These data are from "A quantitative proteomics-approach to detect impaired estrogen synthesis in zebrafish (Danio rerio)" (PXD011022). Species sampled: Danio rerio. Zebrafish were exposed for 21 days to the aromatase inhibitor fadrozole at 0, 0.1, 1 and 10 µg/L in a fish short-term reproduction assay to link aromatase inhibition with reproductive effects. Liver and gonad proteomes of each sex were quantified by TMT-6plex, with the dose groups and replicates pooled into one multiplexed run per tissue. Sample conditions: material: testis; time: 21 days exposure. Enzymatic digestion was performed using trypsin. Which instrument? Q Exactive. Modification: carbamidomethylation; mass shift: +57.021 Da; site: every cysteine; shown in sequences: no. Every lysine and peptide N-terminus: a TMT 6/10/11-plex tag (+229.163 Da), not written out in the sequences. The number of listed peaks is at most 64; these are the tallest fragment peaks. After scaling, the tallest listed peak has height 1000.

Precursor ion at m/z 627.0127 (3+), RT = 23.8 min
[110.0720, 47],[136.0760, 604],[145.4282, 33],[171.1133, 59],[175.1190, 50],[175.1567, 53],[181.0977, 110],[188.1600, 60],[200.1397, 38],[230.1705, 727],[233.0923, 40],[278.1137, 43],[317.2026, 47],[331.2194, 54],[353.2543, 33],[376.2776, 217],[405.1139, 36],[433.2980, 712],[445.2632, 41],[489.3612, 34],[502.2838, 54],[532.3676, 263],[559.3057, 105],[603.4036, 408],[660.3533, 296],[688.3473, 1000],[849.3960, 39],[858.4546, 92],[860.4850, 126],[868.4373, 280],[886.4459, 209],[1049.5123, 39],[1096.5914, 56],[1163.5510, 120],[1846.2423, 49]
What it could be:
- SQGGEPTYNIAVGK (99%)
Modified residues: only the fixed ones; Chemical formula: C77[13C]8H137N19[15N]2O26; Calculated mass: 1878.0253 Da; Backbone bonds with an ion: 12 of 13; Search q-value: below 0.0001; Source protein: Profilin (pfn2b, A0A0R4IPL1); Protein positions: 92-105; Species: Danio rerio; Precursor neutral mass: 1878.016 Da; Residues whose order the peaks leave open: P6-T7
Explained peaks: 376.2776: y1; 433.2980: y2; 532.3676: y3; 603.4036: y4; 317.2026: b1; 445.2632: b2; 502.2838: b3; 559.3057: b4; 688.3473: b5; 886.4459: b7; 1049.5123: b8; 1163.5510: b9; 868.4373: b7-H2O; 660.3533: a5; 858.4546: a7; 171.1133: int(AV); 278.1137: int(YN); 136.0760: imm(Y); 230.1705: tag ion